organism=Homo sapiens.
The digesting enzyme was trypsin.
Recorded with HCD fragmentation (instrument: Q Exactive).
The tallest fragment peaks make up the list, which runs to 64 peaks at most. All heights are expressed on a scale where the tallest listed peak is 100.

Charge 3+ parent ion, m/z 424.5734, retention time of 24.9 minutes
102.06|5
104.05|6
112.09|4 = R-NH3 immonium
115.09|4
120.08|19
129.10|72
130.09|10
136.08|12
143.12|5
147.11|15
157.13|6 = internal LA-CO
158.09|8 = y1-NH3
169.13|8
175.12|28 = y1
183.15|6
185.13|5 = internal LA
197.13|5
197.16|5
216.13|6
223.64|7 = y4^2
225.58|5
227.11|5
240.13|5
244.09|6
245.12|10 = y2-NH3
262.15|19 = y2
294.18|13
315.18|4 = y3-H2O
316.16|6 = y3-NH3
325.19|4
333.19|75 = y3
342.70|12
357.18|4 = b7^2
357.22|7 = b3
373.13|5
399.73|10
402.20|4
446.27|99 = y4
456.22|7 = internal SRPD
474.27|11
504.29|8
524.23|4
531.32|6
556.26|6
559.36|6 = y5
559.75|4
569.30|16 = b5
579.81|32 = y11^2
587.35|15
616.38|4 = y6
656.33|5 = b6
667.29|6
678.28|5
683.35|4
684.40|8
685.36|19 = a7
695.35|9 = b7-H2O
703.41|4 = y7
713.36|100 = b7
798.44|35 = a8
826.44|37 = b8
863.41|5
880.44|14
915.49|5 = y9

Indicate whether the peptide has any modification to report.
Modifications to report: none.

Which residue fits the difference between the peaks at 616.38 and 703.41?
The two peaks differ by 87.03; this matches serine (S), residue mass 87.03.

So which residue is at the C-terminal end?
R = arginine.

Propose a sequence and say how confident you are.
LSRPDSGILASR (confidence 99%)

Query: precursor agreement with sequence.
-0.8 ppm, based on a calculated m/z of 424.5737.

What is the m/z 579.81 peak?
m/z 579.81 corresponds to y11^2, i.e. the last 11 residues (SRPDSGILASR), charge 2+.

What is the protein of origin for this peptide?
Popeye domain-containing protein 2 (POPDC2, Q9HBU9), residues 328 to 339.

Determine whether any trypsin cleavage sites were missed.
No, none.